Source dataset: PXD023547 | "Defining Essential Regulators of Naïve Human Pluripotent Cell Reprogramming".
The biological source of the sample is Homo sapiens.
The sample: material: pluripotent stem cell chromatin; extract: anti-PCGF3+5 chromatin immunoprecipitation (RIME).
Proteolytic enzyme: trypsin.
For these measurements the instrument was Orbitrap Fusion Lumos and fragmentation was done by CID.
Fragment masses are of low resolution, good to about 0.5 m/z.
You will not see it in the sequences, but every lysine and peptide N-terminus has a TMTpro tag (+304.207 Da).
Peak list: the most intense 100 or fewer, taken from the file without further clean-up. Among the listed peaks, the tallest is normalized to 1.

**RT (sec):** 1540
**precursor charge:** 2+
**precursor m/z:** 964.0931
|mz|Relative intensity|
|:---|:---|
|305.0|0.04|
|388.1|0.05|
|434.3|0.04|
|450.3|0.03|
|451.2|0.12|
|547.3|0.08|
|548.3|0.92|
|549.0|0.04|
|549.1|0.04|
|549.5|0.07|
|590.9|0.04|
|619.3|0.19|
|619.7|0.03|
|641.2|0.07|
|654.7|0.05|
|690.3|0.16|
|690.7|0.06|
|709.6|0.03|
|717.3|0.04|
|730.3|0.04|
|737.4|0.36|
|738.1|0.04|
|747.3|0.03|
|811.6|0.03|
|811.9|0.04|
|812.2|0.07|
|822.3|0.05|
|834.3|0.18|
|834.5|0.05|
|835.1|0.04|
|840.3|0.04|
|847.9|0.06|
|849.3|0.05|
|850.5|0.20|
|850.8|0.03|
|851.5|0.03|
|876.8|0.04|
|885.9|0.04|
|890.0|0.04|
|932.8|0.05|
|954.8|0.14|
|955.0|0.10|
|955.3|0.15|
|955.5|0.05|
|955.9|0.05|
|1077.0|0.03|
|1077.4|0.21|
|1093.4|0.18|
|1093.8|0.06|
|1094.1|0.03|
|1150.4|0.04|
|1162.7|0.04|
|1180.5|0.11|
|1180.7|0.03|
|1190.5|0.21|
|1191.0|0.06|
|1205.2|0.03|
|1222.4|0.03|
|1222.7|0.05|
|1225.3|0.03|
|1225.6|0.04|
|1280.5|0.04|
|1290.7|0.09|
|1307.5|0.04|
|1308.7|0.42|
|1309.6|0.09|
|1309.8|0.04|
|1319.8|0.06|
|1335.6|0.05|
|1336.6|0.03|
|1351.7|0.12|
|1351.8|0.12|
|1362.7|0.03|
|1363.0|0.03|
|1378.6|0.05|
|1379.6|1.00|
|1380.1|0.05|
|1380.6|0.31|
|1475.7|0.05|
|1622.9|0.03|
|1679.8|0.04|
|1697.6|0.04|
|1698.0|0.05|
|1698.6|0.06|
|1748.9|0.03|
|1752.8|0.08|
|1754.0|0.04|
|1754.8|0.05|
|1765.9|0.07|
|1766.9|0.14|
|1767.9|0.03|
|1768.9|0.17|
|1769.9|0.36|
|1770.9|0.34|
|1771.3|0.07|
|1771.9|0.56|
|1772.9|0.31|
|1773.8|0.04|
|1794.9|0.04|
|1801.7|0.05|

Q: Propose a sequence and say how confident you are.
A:
1. KLNESQAPK | confident, 99%

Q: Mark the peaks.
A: 451.2 y1; 548.3 y2; 619.3 y3; 690.3 b7 2+; 730.3 y4-NH3; 737.4 b1; 747.3 y4; 834.3 y5; 850.5 b2; 954.8 p-H2O 2+; 1077.4 y7; 1093.4 b4; 1162.7 b5-H2O; 1180.5 b5; 1190.5 y8; 1290.7 b6-H2O; 1308.7 b6; 1309.6 b6 isotope; 1351.7 a7; 1362.7 b7-NH3; 1379.6 b7